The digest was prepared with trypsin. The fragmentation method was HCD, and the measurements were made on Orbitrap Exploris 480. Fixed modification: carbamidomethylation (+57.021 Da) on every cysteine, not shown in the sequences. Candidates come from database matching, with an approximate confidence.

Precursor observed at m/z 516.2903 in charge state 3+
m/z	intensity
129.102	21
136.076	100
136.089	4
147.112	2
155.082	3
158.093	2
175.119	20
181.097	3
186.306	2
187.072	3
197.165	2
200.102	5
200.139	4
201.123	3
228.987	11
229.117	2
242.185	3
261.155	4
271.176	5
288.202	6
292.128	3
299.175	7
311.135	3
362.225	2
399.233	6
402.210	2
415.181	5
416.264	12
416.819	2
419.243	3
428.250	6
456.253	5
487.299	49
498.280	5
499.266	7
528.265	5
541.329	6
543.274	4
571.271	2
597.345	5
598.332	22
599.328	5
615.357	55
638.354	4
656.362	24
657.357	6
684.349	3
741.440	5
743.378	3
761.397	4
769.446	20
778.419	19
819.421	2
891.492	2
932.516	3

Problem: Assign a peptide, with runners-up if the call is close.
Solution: LKGEIDLYQAQLR
Match probability: 98%
Not ruled out: none

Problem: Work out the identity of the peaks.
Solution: immonium Y at 136.076 | y2-NH3 2+ at 136.089 | y1-NH3 at 158.093 | y1 at 175.119 | internal-GE at 187.072 | internal-QA at 200.102 | internal-ID-CO at 201.123 | internal-ID at 229.117 | b2 at 242.185 | y2-NH3 at 271.176 | y2 at 288.202 | internal-YQ at 292.128 | y3-NH3 at 399.233 | internal-GEID at 415.181 | y3 at 416.264 | b4 at 428.250 | y4 at 487.299 | b5 at 541.329 | y5-NH3 at 598.332 | y5 at 615.357 | b6-H2O at 638.354 | b6 at 656.362 | y6-NH3 at 761.397 | b7 at 769.446 | y6 at 778.419 | y7 at 891.492 | b8 at 932.516

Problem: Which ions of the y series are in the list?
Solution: y1, y2, y3, y4, y5, y6 and y7.

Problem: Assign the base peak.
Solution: For m/z 136.076, the assignment is immonium Y: the immonium ion of tyrosine.

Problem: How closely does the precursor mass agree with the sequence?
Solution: The calculated m/z is 516.2911, so the error is -1.6 ppm.